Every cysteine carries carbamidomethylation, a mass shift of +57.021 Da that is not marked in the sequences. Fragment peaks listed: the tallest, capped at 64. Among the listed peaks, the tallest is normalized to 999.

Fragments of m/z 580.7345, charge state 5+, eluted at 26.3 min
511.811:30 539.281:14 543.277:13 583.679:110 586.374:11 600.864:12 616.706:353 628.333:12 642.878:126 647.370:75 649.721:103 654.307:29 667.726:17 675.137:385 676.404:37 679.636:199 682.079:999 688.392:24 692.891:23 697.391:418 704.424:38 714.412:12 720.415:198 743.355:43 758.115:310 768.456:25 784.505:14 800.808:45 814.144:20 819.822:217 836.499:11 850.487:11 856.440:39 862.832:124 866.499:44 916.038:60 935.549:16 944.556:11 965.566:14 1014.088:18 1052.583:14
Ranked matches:
1. LAEEGKLDPVVGRQPQIERVVQILGR, 99%
PTMs: none | Molecular formula: C127H219N39O38 | Monoisotopic mass: 2898.6403 Da | Intensity explained: 64% | From protein: Chaperone protein ClpC1, chloroplastic (CLPC1, Q9FI56) | Position in protein: 267-292 | Organism: Arabidopsis thaliana | Stretches of unproven order: L1-E3, G12-R13, P15-R19, Q22-R26
Labelled peaks:
583.679,y15+++
586.374,y5+
616.706,y16+++
628.333,b6+
649.721,y17+++
682.079,y18+++
704.424,y12++
720.415,y19+++
758.115,y20+++
768.456,y13++
784.505,y7+
800.808,y21+++
819.822,y22+++
856.440,b8+
862.832,y23+++
866.499,y15-NH3++
916.038,y16-NH3++
965.566,y17-NH3++
1014.088,y18-NH3++
1052.583,b10+

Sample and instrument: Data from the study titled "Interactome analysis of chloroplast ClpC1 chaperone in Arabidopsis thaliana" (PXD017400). organism=Arabidopsis thaliana. Strep-Tactin XT affinity purification, SDS-PAGE, 6 gel slices per lane, in-gel trypsin digestion, nanoLC C18 100 min gradient, Q Exactive data-dependent MS/MS. Sample conditions: material: rosette leaf, StrepTactin affinity eluate. Enzymatic digestion was performed using trypsin. Measurements were performed with Q Exactive as the instrument.